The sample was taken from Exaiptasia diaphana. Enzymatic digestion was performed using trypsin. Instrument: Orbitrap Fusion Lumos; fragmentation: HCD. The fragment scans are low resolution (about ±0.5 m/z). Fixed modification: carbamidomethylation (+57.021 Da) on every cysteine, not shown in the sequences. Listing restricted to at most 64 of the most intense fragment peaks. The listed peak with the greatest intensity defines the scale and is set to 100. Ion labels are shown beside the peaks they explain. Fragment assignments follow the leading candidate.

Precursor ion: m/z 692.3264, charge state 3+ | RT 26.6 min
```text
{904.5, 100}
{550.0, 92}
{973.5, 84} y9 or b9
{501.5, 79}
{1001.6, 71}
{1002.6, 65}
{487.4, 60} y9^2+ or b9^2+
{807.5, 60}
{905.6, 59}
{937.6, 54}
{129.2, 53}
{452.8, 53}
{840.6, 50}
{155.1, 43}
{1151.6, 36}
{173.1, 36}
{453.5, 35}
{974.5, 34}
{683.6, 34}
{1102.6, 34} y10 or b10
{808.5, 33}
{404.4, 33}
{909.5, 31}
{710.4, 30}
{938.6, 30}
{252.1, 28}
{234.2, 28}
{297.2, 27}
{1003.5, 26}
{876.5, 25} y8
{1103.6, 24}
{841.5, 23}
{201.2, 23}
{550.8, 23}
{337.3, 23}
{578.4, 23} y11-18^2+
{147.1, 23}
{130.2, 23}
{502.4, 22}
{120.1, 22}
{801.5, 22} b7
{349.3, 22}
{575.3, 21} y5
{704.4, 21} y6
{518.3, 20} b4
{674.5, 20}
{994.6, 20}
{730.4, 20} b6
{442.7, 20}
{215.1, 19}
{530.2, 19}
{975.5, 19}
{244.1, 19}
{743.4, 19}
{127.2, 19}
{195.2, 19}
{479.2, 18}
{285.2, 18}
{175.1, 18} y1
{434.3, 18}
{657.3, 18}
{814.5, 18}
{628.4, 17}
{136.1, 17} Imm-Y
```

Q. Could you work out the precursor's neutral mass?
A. Applying (m/z − 1.00728) × 3 yields 2073.957 Da.

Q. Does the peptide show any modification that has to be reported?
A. No modification to report.

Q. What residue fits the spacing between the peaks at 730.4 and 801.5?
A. The gap is 71.1, which matches alanine (A), residue mass 71.0.

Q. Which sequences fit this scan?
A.
1. YRTPPDATAEPGDEEAVTR	99%

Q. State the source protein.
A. Guanine nucleotide-binding protein G(s) subunit alpha (A0A913XWL5), residues 300 to 318.